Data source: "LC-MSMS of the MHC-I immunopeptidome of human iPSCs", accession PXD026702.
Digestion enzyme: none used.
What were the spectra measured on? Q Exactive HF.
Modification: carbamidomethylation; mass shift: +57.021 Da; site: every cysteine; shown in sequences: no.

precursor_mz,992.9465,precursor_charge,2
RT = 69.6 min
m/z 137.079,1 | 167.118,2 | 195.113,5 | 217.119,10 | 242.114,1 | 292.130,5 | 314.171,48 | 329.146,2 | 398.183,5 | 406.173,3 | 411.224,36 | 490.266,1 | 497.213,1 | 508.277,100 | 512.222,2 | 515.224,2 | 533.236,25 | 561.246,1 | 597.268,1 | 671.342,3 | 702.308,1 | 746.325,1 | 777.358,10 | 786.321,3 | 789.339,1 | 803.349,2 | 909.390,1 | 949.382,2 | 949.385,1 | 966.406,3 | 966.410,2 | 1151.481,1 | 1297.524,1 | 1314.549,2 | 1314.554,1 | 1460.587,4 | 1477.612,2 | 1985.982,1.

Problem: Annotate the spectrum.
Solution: y(2) +PT 217.119; y(3) +P 314.171; y(4) +P 411.224; y(5) +P 508.277; y(6) +Y 671.342; b(2) +YQ 292.130; b(3) +N 406.173; b(6) +PWN 803.349; b(7) +Y 966.410; b(9) +GQ 1151.481; b(10) +Y 1314.554; b(11) +Y 1477.612; y(5)-H2O 490.266; b(6)-NH3 786.321; b(7)-NH3 949.385; b(10)-NH3 1297.524; b(11)-NH3 1460.587; int. PP-CO 167.118; int. PP 195.113; int. NPW 398.183; int. NPWN 512.222; int. PWNY 561.246; int. PWNYGQ 746.325

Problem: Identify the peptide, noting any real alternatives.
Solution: YQNPWNYGQYYPPPPT (confidence 99%)

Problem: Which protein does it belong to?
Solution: Pre-mRNA-processing factor 39 (PRPF39, Q86UA1), residues 654 to 669.

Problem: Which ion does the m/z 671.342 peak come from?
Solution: Ion: y(6). m/z: 671.342. Corresponds to the last 6 residues (YPPPPT), charge 1+.

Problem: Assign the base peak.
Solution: The signal at m/z 508.277 is annotated y(5): the last 5 residues (PPPPT), charge 1+.

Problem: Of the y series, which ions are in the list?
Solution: y2, y3, y4, y5 and y6.